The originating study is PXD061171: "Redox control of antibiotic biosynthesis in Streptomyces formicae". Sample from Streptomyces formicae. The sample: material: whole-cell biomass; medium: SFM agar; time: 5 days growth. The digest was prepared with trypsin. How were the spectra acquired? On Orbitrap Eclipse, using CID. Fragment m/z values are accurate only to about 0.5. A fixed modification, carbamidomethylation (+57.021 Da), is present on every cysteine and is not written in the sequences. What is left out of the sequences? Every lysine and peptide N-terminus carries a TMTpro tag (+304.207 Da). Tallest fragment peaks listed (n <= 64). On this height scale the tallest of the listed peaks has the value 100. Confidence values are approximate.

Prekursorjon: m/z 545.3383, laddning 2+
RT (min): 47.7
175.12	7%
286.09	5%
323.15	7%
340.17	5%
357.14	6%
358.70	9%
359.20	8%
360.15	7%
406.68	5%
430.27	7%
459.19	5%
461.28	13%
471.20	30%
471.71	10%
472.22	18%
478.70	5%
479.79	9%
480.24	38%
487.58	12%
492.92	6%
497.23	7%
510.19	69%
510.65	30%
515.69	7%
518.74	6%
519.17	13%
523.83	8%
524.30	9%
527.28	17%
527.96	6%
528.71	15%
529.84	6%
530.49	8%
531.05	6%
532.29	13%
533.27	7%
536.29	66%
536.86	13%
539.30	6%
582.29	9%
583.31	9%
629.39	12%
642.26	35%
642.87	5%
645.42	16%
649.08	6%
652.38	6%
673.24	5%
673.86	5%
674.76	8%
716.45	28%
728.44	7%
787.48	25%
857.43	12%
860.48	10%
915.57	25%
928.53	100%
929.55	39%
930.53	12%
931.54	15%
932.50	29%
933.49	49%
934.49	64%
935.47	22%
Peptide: GVALAAQR (0.99)
Modified residues: only the fixed ones
Molecular formula: C41[13C]7H85N13[15N]2O13
Calculated monoisotopic mass: 1088.6627 Da
Precursor mass error: -0.6 ppm
Intensity explained: 21%
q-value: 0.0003
Protein: Putative secreted tripeptidylaminopeptidase (KY5_0355c, A0A291Q1H4)
Species: Streptomyces formicae
Peaks accounted for: y1 = 175.12, y6 = 629.39, y7 = 728.44, b2 = 461.28, b3 = 532.29, b4 = 645.42, b5 = 716.45, b6 = 787.48, b7 = 915.57, y2-NH3 = 286.09, y3-NH3 = 357.14, p-H2O^2+ = 536.29